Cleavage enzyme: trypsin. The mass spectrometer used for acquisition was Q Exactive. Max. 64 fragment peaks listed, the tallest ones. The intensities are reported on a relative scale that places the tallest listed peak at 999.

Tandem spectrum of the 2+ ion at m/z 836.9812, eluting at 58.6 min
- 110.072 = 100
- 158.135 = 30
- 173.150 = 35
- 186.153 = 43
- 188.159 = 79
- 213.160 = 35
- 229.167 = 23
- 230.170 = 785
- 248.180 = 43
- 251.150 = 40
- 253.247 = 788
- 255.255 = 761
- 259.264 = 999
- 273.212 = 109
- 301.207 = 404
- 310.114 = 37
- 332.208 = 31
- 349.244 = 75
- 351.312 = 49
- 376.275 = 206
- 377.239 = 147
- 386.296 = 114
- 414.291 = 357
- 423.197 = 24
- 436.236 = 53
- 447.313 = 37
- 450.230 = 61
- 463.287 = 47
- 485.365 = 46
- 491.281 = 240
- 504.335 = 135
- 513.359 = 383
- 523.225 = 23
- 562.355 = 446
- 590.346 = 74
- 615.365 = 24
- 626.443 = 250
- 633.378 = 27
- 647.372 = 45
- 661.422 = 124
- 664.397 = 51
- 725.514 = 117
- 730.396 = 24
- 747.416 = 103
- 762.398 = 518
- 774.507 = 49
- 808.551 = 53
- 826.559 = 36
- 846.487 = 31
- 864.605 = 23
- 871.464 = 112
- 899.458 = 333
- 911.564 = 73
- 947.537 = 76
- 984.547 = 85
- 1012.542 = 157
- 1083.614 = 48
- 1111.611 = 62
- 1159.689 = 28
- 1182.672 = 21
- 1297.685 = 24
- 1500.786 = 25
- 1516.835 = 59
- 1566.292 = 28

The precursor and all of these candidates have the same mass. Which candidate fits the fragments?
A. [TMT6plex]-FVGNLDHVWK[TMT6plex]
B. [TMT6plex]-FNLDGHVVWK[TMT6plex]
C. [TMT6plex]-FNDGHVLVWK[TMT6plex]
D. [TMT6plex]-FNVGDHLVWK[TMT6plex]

Best fit: D
Matches among the b and y ions: 8 for A, 9 for B, 12 for C and 17 for D.

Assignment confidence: 0.99
Peak assignments: {"376.275": "y1", "562.355": "y2", "661.422": "y3", "774.507": "y4", "911.564": "y5", "1083.614": "y7", "1182.672": "y8", "377.239": "b1", "491.281": "b2", "590.346": "b3", "647.372": "b4", "762.398": "b5", "899.458": "b6", "450.230": "b6(2+)", "1012.542": "b7", "1111.611": "b8", "1297.685": "b9", "349.244": "a1", "463.287": "a2", "871.464": "a6", "984.547": "a7", "310.114": "internal-GDH", "423.197": "internal-GDHL", "110.072": "imm(H)", "230.170": "cleaved tag"}